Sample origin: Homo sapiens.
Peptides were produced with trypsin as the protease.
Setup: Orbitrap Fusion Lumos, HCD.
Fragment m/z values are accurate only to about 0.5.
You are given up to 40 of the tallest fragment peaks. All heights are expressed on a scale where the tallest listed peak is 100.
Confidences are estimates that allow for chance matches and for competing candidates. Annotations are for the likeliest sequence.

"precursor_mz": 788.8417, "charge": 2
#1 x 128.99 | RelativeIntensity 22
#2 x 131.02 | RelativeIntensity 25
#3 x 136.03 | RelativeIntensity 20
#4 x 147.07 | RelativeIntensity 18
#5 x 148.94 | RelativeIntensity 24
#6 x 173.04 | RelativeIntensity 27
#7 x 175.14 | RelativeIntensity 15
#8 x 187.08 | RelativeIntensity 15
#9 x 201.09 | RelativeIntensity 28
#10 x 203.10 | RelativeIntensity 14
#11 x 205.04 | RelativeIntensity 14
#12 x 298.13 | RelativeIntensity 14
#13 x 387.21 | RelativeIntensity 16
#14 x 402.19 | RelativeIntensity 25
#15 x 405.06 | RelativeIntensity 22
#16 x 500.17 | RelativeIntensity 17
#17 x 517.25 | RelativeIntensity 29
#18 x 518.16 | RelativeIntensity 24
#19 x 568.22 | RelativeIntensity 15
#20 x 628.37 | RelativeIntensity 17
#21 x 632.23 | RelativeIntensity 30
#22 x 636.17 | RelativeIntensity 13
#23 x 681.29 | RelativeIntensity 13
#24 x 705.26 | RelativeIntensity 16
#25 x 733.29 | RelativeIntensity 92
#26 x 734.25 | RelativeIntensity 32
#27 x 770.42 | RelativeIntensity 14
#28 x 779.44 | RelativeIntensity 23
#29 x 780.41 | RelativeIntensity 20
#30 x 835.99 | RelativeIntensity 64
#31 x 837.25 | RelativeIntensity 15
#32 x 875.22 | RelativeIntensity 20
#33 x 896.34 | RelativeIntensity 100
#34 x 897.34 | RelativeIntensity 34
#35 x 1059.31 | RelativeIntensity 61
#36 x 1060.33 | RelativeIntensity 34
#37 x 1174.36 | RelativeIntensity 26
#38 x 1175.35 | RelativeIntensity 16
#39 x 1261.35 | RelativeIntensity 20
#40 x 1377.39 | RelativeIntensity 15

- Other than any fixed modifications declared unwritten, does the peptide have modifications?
  No reportable modification.

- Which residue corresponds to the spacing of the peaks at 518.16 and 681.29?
  The residue mass of tyrosine (Y) is 163.06, which matches the gap of 163.13.

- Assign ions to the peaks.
  136.03 = imm Y; 173.04 = a2; 175.14 = y1; 201.09 = b2; 298.13 = b3-H2O; 402.19 = y3; 500.17 = b5-H2O or y4-NH3; 517.25 = y4; 518.16 = b5; 632.23 = y5; 681.29 = b6; 733.29 = y6; 734.25 = y6 M+1; 896.34 = y7; 897.34 = y7 M+1; 1059.31 = y8; 1174.36 = y9; 1261.35 = y10

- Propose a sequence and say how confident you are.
    ISDSDYYTDDINR: almost certain

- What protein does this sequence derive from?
  Exostosin-2 (EXT2, Q93063), residues 137 to 149.

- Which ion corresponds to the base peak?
  m/z 896.34 is assigned as y7, that is, the last 7 residues (YTDDINR), charge 1+.

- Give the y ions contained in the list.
  y1, y3, y4, y5, y6, y7, y8, y9 and y10.

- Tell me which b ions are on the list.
  b2, b5 and b6.